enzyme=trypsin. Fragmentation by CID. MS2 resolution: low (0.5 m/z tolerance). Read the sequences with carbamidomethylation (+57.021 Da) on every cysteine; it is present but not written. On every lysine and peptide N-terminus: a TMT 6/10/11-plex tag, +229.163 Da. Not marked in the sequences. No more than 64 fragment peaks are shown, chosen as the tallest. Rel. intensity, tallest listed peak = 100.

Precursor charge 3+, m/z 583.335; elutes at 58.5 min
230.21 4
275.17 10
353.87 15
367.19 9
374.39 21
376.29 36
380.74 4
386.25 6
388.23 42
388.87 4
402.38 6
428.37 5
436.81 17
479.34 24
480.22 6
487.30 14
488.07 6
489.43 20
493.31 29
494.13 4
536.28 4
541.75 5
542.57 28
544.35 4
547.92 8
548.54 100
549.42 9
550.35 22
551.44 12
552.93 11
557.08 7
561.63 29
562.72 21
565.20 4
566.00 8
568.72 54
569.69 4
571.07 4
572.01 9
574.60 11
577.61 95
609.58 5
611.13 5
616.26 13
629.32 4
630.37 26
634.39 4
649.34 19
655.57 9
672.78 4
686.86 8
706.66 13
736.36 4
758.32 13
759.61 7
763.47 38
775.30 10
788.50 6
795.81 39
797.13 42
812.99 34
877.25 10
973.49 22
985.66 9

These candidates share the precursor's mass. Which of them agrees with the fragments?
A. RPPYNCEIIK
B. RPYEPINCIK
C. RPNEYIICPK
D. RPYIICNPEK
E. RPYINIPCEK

Final answer: B, RPYEPINCIK.

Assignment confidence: 0.99
Ions assigned: 376.29 -> y1, 489.43 -> y2, 649.34 -> y3, 763.47 -> y4, 973.49 -> y6, 487.30 -> y6^2, 386.25 -> b1, 775.30 -> b4, 388.23 -> b4^2, 436.81 -> b5^2, 985.66 -> b6, 493.31 -> b6^2, 550.35 -> b7^2, 630.37 -> b8^2, 686.86 -> b9^2, 629.32 -> b3-17, 758.32 -> b4-17, 577.61 -> precursor-18^3